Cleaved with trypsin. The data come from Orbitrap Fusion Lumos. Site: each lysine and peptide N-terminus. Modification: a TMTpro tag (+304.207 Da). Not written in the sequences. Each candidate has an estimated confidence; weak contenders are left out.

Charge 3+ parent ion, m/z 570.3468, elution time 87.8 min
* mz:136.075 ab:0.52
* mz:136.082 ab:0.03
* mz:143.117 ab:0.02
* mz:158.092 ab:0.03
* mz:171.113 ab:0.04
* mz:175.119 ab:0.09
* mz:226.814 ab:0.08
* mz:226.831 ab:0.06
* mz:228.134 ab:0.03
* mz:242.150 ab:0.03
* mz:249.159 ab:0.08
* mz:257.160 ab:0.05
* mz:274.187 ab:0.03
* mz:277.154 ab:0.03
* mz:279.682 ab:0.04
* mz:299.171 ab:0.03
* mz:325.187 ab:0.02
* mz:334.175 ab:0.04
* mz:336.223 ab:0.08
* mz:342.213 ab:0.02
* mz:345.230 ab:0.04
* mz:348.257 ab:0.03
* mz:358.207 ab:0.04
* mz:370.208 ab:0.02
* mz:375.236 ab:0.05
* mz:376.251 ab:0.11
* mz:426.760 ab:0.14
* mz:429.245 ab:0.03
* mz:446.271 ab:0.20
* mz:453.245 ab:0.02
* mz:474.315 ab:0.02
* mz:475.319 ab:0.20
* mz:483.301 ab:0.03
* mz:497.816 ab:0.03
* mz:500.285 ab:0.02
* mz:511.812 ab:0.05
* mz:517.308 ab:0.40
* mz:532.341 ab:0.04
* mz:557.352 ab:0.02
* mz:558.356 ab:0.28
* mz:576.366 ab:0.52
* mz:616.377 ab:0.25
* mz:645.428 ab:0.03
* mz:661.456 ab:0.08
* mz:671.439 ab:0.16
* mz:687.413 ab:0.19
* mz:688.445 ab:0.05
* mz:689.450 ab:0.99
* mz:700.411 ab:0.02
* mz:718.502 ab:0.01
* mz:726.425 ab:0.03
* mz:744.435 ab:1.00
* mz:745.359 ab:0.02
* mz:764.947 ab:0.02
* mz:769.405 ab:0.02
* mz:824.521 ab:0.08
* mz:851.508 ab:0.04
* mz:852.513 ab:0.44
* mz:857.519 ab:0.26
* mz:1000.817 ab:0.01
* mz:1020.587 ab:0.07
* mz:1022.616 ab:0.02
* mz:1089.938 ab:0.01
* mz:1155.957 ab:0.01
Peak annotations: 175.119 is y1, 274.187 is y2, 375.236 is y3, 446.271 is y4, 517.308 is y5, 616.377 is y6, 687.413 is y7, 744.435 is y8, 857.519 is y9, 1020.587 is y10, 376.251 is b1, 475.319 is b2, 576.366 is b3, 689.450 is b4, 852.513 is b5, 1022.616 is b7, 158.092 is y1-NH3, 257.160 is y2-NH3, 358.207 is y3-NH3, 429.245 is y4-NH3, 500.285 is y5-NH3, 726.425 is y8-H2O, 558.356 is b3-H2O, 671.439 is b4-H2O, 348.257 is a1, 661.456 is a4, 824.521 is a5, 143.117 is internal LG-CO, 171.113 is internal LG, 228.134 is internal GAV, 242.150 is internal LGA, 249.159 is internal LY-CO, 277.154 is internal LY, 299.171 is internal GAVA, 334.175 is internal YLG, 136.075 is immonium Y
Match: AVTLYLGAVAATVR (secure, 99%)
Theoretical neutral mass: 1708.0208 Da; Error: -1.3 ppm; Intensity explained: 87%; Cleavages seen: 13 of 13; Precursor neutral mass: 1708.019 Da; Residues whose order the peaks leave open: none